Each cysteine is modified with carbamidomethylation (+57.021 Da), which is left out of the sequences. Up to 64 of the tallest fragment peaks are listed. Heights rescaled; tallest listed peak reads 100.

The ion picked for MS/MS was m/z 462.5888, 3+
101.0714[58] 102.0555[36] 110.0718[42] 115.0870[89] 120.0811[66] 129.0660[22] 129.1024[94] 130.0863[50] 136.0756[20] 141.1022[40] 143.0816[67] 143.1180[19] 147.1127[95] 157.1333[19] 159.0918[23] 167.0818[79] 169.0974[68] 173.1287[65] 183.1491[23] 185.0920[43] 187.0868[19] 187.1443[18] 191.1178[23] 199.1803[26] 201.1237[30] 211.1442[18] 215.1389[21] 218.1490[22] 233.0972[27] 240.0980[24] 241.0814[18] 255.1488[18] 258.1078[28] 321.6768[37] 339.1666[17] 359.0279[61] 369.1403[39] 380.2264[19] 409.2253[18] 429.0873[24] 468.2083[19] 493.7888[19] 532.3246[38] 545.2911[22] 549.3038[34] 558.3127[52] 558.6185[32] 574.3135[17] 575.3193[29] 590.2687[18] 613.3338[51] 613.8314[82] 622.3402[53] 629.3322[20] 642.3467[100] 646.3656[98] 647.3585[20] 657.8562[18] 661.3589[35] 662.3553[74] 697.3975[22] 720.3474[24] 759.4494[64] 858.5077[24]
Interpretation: AAQEQVLNASRAK [very high]
PTMs: none
Molecular formula: C57H100N20O20
Theoretical neutral mass: 1384.7423 Da
Explained intensity: 45%
Bonds covered: 10 of 12
Protein match: DnaJ homolog subfamily C member 2 (DNAJC2, Q99543)
Protein's organism: Homo sapiens
Measured neutral mass: 1384.745 Da
Peak labels: 101.0714 = imm Q; 102.0555 = imm E; 115.0870 = a2; 129.1024 = y1-H2O; 130.0863 = y1-NH3; 143.0816 = b2; 147.1127 = y1; 201.1237 = y2-NH3; 218.1490 = y2; 380.2264 = y7++; 493.7888 = y9++; 532.3246 = y5; 549.3038 = y10-H2O++; 558.3127 = y10++; 613.3338 = y11-H2O++; 613.8314 = y11-NH3++; 622.3402 = y11++; 629.3322 = y6-NH3; 646.3656 = y6; 657.8562 = y12++; 759.4494 = y7; 858.5077 = y8

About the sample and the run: Organism of origin: Homo sapiens. Conditions of this sample: material: colorectal tissue, microdissected cells (FFPE); clinical group: normal mucosa. Proteins were proteolysed with trypsin. Fragmentation = HCD.